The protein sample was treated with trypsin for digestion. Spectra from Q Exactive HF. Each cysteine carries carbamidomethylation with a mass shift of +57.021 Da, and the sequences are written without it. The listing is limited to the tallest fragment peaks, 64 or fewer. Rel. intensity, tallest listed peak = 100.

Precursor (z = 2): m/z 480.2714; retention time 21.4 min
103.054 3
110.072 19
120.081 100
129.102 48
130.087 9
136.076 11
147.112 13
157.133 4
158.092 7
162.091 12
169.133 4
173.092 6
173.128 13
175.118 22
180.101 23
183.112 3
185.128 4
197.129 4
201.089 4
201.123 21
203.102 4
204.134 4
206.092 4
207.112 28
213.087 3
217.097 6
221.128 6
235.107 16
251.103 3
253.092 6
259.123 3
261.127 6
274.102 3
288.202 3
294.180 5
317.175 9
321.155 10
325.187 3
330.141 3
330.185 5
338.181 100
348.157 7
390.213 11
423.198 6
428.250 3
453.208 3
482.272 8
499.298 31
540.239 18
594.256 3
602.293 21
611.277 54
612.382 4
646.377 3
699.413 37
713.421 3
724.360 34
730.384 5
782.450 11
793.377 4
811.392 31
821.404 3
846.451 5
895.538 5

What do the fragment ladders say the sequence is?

Precursor m/z = 480.2714, charge = 2+, neutral mass = 958.528 Da.

The y ions, taken from the C-terminus, build up from water plus a proton (19.018):
y1 175.118: +156.100 = R
y2 288.202: +113.084 = L/I
y4 499.298: +211.096 = a gap consistent with N + P
y5 612.382: +113.084 = L/I
y6 699.413: +87.031 = S
y7 846.451: +147.038 = M(+15.99)
Last y ion to whole peptide (MH+): 113.08 = L/I

b series from the N-terminal end, starting value H+ (1.007):
b2 261.127: +260.120 = a gap consistent with L/I + M(+15.99), or P + Y
b3 348.157: +87.030 = S

That gives LM(ox)SL[211.096 Da]LR; these steps do not settle the rest. L stands for leucine or isoleucine, which have the same mass.

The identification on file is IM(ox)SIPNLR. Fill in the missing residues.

211.096 = PN (calculated 211.096)
The peptide's calculated mass is 958.527 Da.

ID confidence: 99%
Marked peaks:
* 158.092 = y1-NH3
* 175.118 = y1
* 197.129 = b2-CH4SO
* 261.127 = b2
* 288.202 = y2
* 348.157 = b3
* 482.272 = y4-NH3
* 499.298 = y4
* 612.382 = y5
* 699.413 = y6
* 782.450 = y7-CH4SO
* 846.451 = y7
Likely co-fragmented peptide: FSIASDYR (2+), giving b2 235.107, y2 338.181, y3 453.208, y4 540.239, y5 611.277, y6 724.360, y7 811.392